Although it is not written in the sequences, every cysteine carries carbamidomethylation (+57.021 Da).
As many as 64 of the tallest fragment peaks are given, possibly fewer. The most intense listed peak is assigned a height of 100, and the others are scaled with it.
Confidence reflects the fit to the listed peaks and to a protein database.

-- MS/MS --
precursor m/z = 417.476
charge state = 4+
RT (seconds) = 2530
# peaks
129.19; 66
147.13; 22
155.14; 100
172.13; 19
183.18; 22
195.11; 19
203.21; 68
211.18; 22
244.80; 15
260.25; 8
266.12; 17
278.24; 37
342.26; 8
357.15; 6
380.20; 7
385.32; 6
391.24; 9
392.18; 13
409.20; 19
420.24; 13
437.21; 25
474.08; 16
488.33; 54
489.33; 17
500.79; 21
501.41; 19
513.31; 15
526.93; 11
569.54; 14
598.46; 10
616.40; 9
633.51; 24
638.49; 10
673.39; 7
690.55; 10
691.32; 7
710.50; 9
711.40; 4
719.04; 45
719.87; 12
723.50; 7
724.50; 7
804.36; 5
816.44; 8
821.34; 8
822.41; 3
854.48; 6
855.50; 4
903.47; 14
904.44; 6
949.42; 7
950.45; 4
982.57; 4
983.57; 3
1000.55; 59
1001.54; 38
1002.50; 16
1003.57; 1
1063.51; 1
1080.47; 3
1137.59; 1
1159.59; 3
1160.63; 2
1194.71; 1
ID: VMGNAGHPSSLKPIMK
Certainty: 99%
Alternative assignments: none found
Explained intensity: 56%; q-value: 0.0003; Measured neutral mass: 1665.875 Da
Assigned peaks: 129.19 -> y1-H2O, 147.13 -> y1, 203.21 -> a2, 244.80 -> y4++, 260.25 -> a3 or y2-H2O, 278.24 -> y2, 380.20 -> y10+++, 385.32 -> b4-NH3, 391.24 -> y3, 488.33 -> y4, 489.33 -> y4 M+1, 500.79 -> y9++, 513.31 -> b6-NH3, 569.54 -> y10++, 616.40 -> y5, 633.51 -> y12++, 690.55 -> y13++, 719.04 -> y14++, 816.44 -> y7, 903.47 -> y8, 904.44 -> y8 M+1, 982.57 -> y9-H2O, 983.57 -> y9-H2O M+1, 1000.55 -> y9, 1001.54 -> y9 M+1, 1137.59 -> y10, 1194.71 -> y11

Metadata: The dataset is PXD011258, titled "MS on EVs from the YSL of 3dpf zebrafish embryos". Derived from Danio rerio. Sample conditions: material: extracellular vesicles. Digestion enzyme: trypsin. The instrument was LTQ Orbitrap, and the fragmentation method was HCD. Low-resolution MS/MS; allow 0.5 m/z on fragment masses.